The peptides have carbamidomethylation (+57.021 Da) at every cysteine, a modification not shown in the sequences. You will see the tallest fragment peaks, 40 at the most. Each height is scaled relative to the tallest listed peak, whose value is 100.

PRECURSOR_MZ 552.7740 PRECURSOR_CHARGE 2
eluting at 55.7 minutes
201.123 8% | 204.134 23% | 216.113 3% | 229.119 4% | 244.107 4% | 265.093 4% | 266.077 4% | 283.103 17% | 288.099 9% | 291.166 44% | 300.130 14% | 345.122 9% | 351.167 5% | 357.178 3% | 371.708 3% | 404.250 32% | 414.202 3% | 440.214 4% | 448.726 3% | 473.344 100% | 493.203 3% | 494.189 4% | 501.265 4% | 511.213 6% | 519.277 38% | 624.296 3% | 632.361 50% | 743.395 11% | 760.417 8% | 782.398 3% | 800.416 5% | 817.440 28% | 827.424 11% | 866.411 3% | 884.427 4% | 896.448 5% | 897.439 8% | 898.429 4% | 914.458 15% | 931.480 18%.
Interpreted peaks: 204.13 [y2 +GK] | 291.17 [y3 +S] | 404.25 [y4 +L] | 519.28 [y5 +D] | 632.36 [y6 +L] | 760.42 [y7 +Q] | 817.44 [y8 +G] | 931.48 [y9 +N] | 288.10 [b2 +(ac)-MN] | 345.12 [b3 +G] | 501.27 [y5-H2O] | 743.40 [y7-NH3] | 371.71 [y7-H2O^2+] | 800.42 [y8-NH3] | 914.46 [y9-NH3] | 201.12 [LS internal] | 229.12 [LD internal] | 300.13 [NGQ internal] | 357.18 [QLD internal]
Proposed peptides:
1. (ac)-MNGQLDLSGK, 99%
Mods: acetylation on the N-terminus
Calculated mass: 1103.5281 Da
Mass error: +4.8 ppm
From protein: Protein TFG (TFG, Q92734)
Protein positions: 1-10
Protein's organism: Homo sapiens
Residues the ladder does not order: G9-K10

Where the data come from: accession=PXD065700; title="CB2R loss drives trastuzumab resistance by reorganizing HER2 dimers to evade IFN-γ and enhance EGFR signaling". Material from Homo sapiens was analysed. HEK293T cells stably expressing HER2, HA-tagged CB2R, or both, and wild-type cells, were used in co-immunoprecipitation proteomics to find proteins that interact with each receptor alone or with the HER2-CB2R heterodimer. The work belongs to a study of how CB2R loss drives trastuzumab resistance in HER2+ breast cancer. The peptides result from digestion with trypsin. Spectra were acquired by HCD fragmentation; the instrument was Q Exactive.